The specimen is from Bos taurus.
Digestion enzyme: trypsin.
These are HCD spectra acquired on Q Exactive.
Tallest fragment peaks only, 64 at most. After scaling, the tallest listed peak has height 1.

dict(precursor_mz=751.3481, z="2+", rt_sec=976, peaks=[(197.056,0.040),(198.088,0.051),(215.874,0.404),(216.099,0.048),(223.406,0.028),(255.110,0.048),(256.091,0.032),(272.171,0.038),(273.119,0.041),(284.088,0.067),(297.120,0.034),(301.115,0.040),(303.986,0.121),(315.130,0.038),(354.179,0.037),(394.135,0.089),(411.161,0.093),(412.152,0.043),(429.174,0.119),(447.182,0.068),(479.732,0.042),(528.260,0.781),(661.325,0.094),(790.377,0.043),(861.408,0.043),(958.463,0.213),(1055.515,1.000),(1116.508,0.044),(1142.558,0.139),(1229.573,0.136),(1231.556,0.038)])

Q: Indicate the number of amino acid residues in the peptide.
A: Its length is 15 residues.

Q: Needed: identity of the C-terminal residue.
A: R = arginine.

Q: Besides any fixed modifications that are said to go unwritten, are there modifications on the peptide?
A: Nope.

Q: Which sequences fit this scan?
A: {"GSQSSPPAESQSSPR": "confident"}

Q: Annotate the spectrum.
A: 272.171 -> y2, 661.325 -> y6, 790.377 -> y7, 861.408 -> y8, 958.463 -> y9, 479.732 -> y9 2+, 1055.515 -> y10, 528.260 -> y10 2+, 1142.558 -> y11, 1229.573 -> y12, 273.119 -> b3, 447.182 -> b5, 255.110 -> b3-H2O, 256.091 -> b3-NH3, 429.174 -> b5-H2O, 198.088 -> internal-SQ-H2O, 216.099 -> internal-SQ

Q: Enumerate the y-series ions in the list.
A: y2, y6, y7, y8, y9, y10, y11 and y12.

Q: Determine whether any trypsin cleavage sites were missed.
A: There are none.

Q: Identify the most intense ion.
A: m/z 1055.515: y10, the last 10 residues (PPAESQSSPR), charge 1+.